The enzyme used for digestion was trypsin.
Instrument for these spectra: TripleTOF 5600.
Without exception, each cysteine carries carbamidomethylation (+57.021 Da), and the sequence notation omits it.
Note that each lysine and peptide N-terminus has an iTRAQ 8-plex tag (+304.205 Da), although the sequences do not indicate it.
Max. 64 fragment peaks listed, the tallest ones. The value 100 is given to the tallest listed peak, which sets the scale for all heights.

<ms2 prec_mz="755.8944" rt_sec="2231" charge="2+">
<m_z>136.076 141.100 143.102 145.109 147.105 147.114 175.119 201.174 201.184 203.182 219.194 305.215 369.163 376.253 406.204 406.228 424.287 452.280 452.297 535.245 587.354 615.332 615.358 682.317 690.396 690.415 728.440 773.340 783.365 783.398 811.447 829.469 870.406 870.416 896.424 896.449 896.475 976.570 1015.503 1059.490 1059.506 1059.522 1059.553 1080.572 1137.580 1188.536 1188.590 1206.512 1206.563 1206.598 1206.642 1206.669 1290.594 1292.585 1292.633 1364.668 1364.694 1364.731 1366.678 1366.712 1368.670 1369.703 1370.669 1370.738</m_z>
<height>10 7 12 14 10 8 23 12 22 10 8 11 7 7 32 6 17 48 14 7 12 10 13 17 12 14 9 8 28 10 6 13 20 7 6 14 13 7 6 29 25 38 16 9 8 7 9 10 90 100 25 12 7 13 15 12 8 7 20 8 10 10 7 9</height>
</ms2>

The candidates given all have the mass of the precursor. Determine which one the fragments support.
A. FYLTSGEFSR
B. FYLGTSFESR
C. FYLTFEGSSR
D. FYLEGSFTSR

Result: C, FYLTFEGSSR.

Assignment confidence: high, 99%
Annotation: 452.28 b1; 406.20 y4; 783.37 y7; 1059.51 y9; 175.12 y1; 682.32 y6; 424.29 a1; 896.45 y8; 829.47 b4; 587.35 a2; 305.22 cleaved tag; 136.08 imm Y; 615.33 b2; 728.44 b3; 535.25 y5